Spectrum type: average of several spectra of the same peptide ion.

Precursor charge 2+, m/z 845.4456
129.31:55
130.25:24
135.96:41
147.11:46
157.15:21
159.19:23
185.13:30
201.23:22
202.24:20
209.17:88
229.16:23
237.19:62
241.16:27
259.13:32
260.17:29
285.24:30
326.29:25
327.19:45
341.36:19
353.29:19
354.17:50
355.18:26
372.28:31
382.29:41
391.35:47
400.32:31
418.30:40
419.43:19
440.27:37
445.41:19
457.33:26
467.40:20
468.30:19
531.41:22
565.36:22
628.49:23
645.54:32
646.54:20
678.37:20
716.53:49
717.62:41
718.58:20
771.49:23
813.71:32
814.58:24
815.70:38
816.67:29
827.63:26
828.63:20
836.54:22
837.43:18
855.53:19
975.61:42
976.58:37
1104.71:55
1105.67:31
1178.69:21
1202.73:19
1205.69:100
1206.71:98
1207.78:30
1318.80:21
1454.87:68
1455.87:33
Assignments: 147.11 y1 +K | 418.30 y4 +SAI | 531.41 y5 +L | 645.54 y6 +N | 716.53 y7 +A | 815.70 y8 +V | 975.61 y9 +C[Carbamidomethyl] | 1104.71 y10 +E | 1205.69 y11 +T | 1318.80 y12 +L | 285.24 b3 +IGN | 372.28 b4 +S | 628.49 y6-NH3 | 354.17 b4-H2O | 467.40 b5-H2O | 457.33 a5 | 836.54 prec-H2O²⁺ | 1105.67 y10 isotope
Best hit: IGNSLTEC[Carbamidomethyl]VANLSAIK (99%)
Chemical formula: C71H124N20O25S | Calculated mass: 1688.8767 Da | Cleavages seen: 11 of 15

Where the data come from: The material is from Zea mays. Fragmentation by HCD. Fragment masses are of low resolution, good to about 0.5 m/z.